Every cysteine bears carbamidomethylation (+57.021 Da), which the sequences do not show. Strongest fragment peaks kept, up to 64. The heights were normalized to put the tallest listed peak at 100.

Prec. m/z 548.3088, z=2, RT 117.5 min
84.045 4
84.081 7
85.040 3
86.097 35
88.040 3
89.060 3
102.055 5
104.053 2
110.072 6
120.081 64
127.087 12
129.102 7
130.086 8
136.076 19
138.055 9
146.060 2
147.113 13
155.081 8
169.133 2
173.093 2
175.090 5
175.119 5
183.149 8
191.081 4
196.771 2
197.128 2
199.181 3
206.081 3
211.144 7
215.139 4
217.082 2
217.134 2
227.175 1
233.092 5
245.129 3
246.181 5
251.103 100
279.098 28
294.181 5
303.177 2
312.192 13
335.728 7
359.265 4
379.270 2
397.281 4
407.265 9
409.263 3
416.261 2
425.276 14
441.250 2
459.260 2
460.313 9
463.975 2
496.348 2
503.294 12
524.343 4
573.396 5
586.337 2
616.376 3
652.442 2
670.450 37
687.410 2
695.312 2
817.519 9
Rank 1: DYFPITLVK
Reliability: high, 99%
Close rivals: none found
PTMs: none
Error: +1.7 ppm
Explained intensity: 76%
Bonds covered: 7 of 8
Species: Dicentrarchus labrax
Precursor neutral mass: 1094.603 Da
Residues whose order the peaks leave open: D1-Y2
Peak annotations: 147.113 = y1 +K, 246.181 = y2 +V, 359.265 = y3 +L, 460.313 = y4 +T, 573.396 = y5 +I, 670.450 = y6 +P, 335.728 = y6^2, 817.519 = y7 +F, 409.263 = y7^2, 279.098 = b2 +DY, 129.102 = y1-18, 130.086 = y1-17, 652.442 = y6-18, 88.040 = a1, 251.103 = a2, 183.149 = PI-28 internal, 197.128 = IT-18 internal, 211.144 = PI internal, 215.139 = IT internal, 217.134 = FP-28 internal, 245.129 = FP internal, 294.181 = PIT-18 internal, 312.192 = PIT internal, 425.276 = PITL internal, 459.260 = FPIT internal, 524.343 = PITLV internal, 84.081 = Imm-K-17, 86.097 = Imm-L/I, 120.081 = Imm-F, 136.076 = Imm-Y

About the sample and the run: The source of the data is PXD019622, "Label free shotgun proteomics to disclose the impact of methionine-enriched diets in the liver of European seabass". The analysed material came from Dicentrarchus labrax. Recorded for this sample: material: liver; time: 85 days of feeding. The peptides result from digestion with trypsin. MS used: Q Exactive.